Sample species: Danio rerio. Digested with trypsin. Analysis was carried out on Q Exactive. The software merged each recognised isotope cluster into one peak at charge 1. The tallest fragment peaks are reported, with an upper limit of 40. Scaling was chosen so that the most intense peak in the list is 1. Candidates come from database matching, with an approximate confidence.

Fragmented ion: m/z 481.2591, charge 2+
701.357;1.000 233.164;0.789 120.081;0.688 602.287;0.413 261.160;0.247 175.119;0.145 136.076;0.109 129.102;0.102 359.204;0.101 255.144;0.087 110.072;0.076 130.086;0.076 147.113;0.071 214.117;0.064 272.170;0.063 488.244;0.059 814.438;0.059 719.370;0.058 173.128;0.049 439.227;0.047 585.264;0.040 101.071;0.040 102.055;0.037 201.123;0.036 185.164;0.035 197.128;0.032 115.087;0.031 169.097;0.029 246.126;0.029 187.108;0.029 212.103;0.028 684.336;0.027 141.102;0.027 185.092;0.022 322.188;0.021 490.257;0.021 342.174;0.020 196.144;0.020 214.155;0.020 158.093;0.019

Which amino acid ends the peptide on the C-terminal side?
Arginine, i.e. R.

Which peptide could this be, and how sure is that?
FIVNESPR (99%)

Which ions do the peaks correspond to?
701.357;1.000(y6) 233.164;0.789(a2) 120.081;0.688(imm(F)) 602.287;0.413(y5) 261.160;0.247(b2) 175.119;0.145(y1) 136.076;0.109(?) 129.102;0.102(?) 359.204;0.101(y3) 255.144;0.087(y2-NH3) 110.072;0.076(?) 130.086;0.076(?) 147.113;0.071(?) 214.117;0.064(internal-VN) 272.170;0.063(y2) 488.244;0.059(y4) 814.438;0.059(y7) 719.370;0.058(?) 173.128;0.049(?) 439.227;0.047(?) 585.264;0.040(y5-NH3) 101.071;0.040(?) 102.055;0.037(imm(E)) 201.123;0.036(?) 185.164;0.035(?) 197.128;0.032(?) 115.087;0.031(?) 169.097;0.029(?) 246.126;0.029(?) 187.108;0.029(?) 212.103;0.028(?) 684.336;0.027(y6-NH3) 141.102;0.027(?) 185.092;0.022(internal-SP) 322.188;0.021(?) 490.257;0.021(?) 342.174;0.020(y3-NH3) 196.144;0.020(?) 214.155;0.020(?) 158.093;0.019(y1-NH3)